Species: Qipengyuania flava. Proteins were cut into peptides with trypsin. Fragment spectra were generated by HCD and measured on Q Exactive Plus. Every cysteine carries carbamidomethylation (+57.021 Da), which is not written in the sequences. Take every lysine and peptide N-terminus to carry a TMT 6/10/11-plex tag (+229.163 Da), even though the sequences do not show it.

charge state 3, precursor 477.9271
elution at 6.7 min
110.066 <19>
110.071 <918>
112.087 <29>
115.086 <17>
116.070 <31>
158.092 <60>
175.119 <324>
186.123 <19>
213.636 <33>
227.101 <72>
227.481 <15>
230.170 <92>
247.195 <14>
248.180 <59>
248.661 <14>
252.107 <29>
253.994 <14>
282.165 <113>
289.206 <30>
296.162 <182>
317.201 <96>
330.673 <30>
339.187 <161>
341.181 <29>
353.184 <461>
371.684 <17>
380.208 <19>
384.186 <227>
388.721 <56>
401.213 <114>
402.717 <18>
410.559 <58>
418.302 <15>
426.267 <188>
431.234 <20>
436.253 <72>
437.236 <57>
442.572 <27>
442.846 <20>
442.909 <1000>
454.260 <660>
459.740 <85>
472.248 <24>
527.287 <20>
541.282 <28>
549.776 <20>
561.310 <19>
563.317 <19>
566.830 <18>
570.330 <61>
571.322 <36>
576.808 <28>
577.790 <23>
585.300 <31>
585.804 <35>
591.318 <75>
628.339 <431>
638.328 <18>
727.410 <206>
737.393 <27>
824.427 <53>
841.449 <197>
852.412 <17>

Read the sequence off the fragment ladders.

A precursor at m/z 477.9271 with charge 3+ means a neutral mass of 1430.759 Da.

Beginning at water plus a proton (19.018), read the y ions from the C-terminus:
y1 175.119: +156.101 = R
y3 401.213: +226.094 = a gap that could be E + P
y5 571.322: +170.109 = a gap that could be A + V, or G + L/I
y6 628.339: +57.017 = G
y7 727.410: +99.071 = V
y8 841.449: +114.039 = N
Delta mass, final y ion to intact peptide (MH+): 590.32 = an unassigned stretch

b-ion ladder, read starting at the N-terminus, from a single proton (1.007):
b1 317.201: +316.194 = S with the terminal +229.16
b2 454.260: +137.059 = H
b3 591.318: +137.058 = H

The steps fix SHHNVG[170.109 Da][226.094 Da]R, where a mass stands for residues that they leave open.

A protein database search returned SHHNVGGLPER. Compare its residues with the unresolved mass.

170.109: GL, 170.106 by calculation
226.094: PE, 226.095 by calculation
The peptide's calculated mass is 1430.758 Da.

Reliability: confident, 99%
Labelled peaks: 110.071 [H immonium], 112.087 [R-NH3 immonium], 158.092 [y1-NH3], 175.119 [y1], 227.101 [internal PE], 230.170 [cleaved tag], 252.107 [internal HN], 289.206 [a1], 296.162 [b3(2+)], 317.201 [b1], 353.184 [b4(2+)], 384.186 [y3-NH3], 401.213 [y3], 402.717 [b5(2+)], 426.267 [a2], 431.234 [b6(2+)], 436.253 [b2-H2O], 454.260 [b2], 459.740 [b7(2+)], 472.248 [precursor-NH3(3+)], 549.776 [y10-NH3(2+)], 571.322 [y5], 591.318 [b3], 628.339 [y6], 727.410 [y7], 824.427 [y8-NH3], 841.449 [y8]